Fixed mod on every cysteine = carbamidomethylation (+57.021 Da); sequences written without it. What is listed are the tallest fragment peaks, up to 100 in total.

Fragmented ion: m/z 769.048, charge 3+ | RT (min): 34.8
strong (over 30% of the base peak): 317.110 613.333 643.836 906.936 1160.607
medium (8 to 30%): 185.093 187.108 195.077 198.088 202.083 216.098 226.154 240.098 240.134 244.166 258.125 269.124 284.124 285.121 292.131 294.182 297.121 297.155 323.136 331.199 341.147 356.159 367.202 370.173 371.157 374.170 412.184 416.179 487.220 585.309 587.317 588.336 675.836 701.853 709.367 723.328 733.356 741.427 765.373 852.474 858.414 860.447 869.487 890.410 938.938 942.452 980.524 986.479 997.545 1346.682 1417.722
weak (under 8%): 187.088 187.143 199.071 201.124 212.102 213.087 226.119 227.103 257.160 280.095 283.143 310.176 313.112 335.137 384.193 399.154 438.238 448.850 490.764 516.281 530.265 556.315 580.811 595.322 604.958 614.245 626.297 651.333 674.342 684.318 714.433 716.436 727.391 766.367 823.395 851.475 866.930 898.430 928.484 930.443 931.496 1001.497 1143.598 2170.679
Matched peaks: 226.154 y2-H2O | 244.166 y2 | 269.124 b3-H2O | 283.143 int. PGQ | 317.110 int. SND | 331.199 y3 | 356.159 b4-H2O | 370.173 int. PGQS | 374.170 b4 | 416.179 int. VSND | 490.764 y9-NH3++ | 516.281 y5 | 580.811 y10++ | 595.322 y6-H2O | 613.333 y6 | 709.367 y12++ | 741.427 y7 | 851.475 y8-H2O | 869.487 y8 | 980.524 y9-NH3 | 997.545 y9 | 1001.497 y18-NH3++ | 1160.607 y10 | 1346.682 y11 | 1417.722 y12
Ranking:
* ASQSVSNDVAWYQQKPGQSPK, probability 0.99
Molecular formula: C100H153N29O34
Calculated mass: 2304.1135 Da
Neutral mass: 2304.122 Da
Order taken from the database: A1-S4, V5-V9, G17-Q18, P20-K21

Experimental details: Proteolysis was carried out with trypsin. Instrument: Q Exactive, HCD.